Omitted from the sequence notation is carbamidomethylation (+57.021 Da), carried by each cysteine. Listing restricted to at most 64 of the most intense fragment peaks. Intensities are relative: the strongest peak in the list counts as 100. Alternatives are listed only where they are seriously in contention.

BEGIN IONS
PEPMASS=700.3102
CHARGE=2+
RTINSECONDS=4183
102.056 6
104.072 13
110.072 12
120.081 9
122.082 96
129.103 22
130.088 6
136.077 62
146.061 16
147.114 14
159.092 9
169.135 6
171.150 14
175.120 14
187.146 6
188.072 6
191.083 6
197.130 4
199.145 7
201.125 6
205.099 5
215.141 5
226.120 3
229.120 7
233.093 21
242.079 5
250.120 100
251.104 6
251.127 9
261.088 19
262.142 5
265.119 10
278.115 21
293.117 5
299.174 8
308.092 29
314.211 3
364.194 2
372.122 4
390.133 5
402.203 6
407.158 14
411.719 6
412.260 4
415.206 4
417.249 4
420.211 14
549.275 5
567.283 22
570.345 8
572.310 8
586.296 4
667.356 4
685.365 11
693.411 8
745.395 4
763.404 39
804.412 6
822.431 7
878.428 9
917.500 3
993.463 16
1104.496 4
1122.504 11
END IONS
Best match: NYEDDPVFGTDK
Posterior probability: 99%
Modifications: none
Chemical formula: C61H86N14O24
Backbone bonds with an ion: 8 of 11
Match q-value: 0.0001
Protein match: Salivary lipocalin (IscW_ISCW003336, B7PAK0)
Location: 52-63
Protein's organism: Ixodes scapularis
Observed mass: 1398.606 Da
Fragment annotation: 102.06 imm E, 120.08 imm F, 129.10 y1-H2O+, 130.09 y1-NH3+, 136.08 imm Y, 147.11 y1+, 169.14 int(PV-CO), 197.13 int(PV), 205.10 int(FG), 250.12 a2+, 261.09 b2-NH3+, 262.14 y2+, 265.12 int(YE-CO), 278.12 b2+, 293.12 int(YE), 390.13 b3-NH3+, 402.20 y4-H2O+, 407.16 b3+, 420.21 y4+, 549.28 y5-H2O+, 567.28 y5+, 745.40 y7-H2O+, 763.40 y7+, 878.43 y8+, 993.46 y9+, 1104.50 y10-H2O+, 1122.50 y10+

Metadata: Organisms in this study: Ixodes scapularis and Oryctolagus cuniculus. Experimental condition: extract: urea protein extract, trypsin digest. enzyme=trypsin. Spectra from Q Exactive HF.